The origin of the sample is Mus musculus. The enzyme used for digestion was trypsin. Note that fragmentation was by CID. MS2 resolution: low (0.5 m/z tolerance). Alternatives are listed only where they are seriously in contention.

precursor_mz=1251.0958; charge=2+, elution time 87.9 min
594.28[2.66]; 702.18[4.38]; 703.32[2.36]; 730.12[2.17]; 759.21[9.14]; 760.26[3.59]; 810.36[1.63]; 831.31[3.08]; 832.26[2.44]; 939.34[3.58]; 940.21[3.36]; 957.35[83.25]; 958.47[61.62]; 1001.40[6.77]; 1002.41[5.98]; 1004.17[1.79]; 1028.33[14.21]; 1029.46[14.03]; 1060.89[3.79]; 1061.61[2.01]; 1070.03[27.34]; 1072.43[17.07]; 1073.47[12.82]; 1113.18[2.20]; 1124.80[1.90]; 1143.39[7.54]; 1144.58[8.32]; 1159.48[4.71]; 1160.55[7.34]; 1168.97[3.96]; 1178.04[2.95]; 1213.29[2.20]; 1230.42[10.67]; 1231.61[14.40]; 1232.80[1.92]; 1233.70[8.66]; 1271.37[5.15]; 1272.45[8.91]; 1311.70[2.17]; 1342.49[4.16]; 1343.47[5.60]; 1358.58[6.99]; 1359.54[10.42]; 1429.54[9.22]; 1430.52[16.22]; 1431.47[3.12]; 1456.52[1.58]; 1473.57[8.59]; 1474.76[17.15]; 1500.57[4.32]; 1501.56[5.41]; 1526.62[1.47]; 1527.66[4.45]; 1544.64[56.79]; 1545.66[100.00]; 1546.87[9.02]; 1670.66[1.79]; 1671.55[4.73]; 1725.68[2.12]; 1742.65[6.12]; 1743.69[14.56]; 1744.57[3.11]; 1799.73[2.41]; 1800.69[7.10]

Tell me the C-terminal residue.
E = glutamate.

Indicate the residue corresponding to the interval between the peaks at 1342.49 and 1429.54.
The peaks are 87.05 apart, matching serine (S) with residue mass 87.03.

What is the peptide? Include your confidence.
1. [TMT6plex]-EAANDTGLASAQDAPTGPQLSEE [0.99]

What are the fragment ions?
702.18 [y6]; 703.32 [y6 13C]; 730.12 [b5]; 759.21 [y7]; 760.26 [y7 13C]; 831.31 [b6]; 939.34 [y9-H2O]; 957.35 [y9]; 958.47 [y9 13C]; 1001.40 [b8]; 1028.33 [y10]; 1072.43 [b9]; 1073.47 [b9 13C]; 1143.39 [y11]; 1159.48 [b10]; 1230.42 [b11]; 1271.37 [y12]; 1342.49 [y13]; 1358.58 [b12]; 1429.54 [y14]; 1456.52 [b13-NH3]; 1473.57 [b13]; 1500.57 [y15]; 1526.62 [b14-H2O]; 1527.66 [b14-NH3]; 1544.64 [b14]; 1670.66 [y17]; 1725.68 [b16-NH3]; 1742.65 [b16]; 1799.73 [b17]

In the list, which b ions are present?
b5, b6, b8, b9, b10, b11, b12, b13, b14, b16 and b17.